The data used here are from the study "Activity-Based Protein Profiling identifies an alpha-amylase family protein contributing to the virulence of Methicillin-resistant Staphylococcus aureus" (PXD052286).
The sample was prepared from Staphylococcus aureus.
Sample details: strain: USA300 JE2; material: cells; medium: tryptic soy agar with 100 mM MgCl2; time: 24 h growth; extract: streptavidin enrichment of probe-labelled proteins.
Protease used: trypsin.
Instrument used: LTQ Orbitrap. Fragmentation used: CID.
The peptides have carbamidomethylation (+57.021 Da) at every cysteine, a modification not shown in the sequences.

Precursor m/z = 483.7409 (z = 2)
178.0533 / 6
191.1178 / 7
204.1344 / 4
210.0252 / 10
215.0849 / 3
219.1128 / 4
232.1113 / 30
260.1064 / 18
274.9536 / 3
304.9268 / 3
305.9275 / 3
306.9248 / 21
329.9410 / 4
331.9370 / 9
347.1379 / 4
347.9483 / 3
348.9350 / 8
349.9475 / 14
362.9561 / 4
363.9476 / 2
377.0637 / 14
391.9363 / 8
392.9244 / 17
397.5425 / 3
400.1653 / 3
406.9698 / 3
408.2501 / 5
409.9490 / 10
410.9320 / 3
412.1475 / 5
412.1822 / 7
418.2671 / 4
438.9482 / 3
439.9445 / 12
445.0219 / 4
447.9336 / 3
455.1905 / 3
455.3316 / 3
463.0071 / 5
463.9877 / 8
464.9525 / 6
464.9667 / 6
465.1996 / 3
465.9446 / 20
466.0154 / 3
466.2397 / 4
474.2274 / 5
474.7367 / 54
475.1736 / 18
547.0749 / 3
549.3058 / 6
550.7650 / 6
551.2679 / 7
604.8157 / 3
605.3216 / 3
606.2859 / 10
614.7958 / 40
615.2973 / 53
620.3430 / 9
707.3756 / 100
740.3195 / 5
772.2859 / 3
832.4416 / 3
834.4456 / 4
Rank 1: CVSAMTIGK
Probability: 0.98
Modifications: only the fixed ones | Molecular formula: C39H71N11O13S2 | Calculated mass: 965.4674 Da | Precursor mass error: -0.2 ppm | Matched intensity: 35% | Bonds covered: 5 of 8 | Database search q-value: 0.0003 | Protein's organism: Staphylococcus aureus | Observed mass: 965.467 Da | Specificity: one end was not made by the enzyme | Order taken from the database: C1-V2, T6-I7, G8-K9
Peaks accounted for: y2 204.1344, y4 418.2671, y5 549.3058, y6 620.3430, y7 707.3756, b2 260.1064, b3 347.1379, b4-H2O 400.1653, a2 232.1113, prec-H2O²⁺ 474.7367